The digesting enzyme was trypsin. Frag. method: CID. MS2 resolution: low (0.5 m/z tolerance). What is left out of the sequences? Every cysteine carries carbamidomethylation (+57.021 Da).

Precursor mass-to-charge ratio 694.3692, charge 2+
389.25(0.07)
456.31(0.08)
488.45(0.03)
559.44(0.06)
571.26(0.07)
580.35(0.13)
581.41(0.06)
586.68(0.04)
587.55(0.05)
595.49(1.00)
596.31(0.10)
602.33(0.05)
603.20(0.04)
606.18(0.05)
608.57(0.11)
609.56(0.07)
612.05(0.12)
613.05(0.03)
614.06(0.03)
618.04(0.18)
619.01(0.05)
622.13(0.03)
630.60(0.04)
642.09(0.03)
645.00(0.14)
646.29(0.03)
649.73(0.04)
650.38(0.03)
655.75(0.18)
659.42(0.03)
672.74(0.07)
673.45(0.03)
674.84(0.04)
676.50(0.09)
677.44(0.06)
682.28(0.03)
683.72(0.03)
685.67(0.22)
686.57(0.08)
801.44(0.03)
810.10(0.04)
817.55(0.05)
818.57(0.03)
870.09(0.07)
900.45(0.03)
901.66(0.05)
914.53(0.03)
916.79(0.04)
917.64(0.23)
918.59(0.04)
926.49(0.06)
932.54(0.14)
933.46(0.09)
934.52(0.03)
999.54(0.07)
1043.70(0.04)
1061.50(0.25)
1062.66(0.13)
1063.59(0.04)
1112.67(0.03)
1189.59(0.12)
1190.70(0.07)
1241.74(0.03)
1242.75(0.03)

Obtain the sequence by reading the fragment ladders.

The 2+ precursor ion, m/z 694.3692, has neutral mass 1386.724 Da.

The y-ion series, read from the C-terminus, with a start of 19.018 (water plus a proton):
y 389.25: +370.23 = residues left unassigned
y 488.45: +99.20 = V
y 559.44: +70.99 = A
y 817.55: +258.11 = a mass that would fit E + E
y 932.54: +114.99 = D
y 1061.50: +128.96 = E
y 1189.59: +128.09 = K/Q
Delta (MH+ - last y): 198.14 = maybe P + T, or V + V; order not shown

Beginning at a proton (1.007), read the b ions from the N-terminus:
b 456.31: +455.30 = residues left unassigned
b 571.26: +114.95 = D
b 900.45: +329.19 = residues left unassigned
b 999.54: +99.09 = V
b 1112.67: +113.13 = L/I
b 1241.74: +129.07 = E
Spacing between the final b ion and MH+ minus water: 127.98 = K/Q

Partial sequence: [gap 198.14](K/Q)ED[gap 258.11]AVLE(K/Q). I and L are not distinguished.

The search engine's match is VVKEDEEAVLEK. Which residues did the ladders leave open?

198.14 = VV (calculated 198.137)
258.11 = EE (calculated 258.085)
Whole peptide: calculated 1386.724 Da, measured 1386.724.

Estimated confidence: 99%
What each peak is: 389.25 is y3+, 456.31 is b4+, 488.45 is y4+, 559.44 is y5+, 571.26 is b5+, 595.49 is y10++, 645.00 is y11++, 682.28 is b6-H2O+, 685.67 is p-H2O++, 801.44 is a7+, 817.55 is y7+, 818.57 is y7+ 13C, 900.45 is b8+, 914.53 is y8-H2O+, 932.54 is y8+, 933.46 is y8+ 13C, 999.54 is b9+, 1061.50 is y9+, 1062.66 is y9+ 13C, 1112.67 is b10+, 1189.59 is y10+, 1190.70 is y10+ 13C, 1241.74 is b11+, 1242.75 is b11+ 13C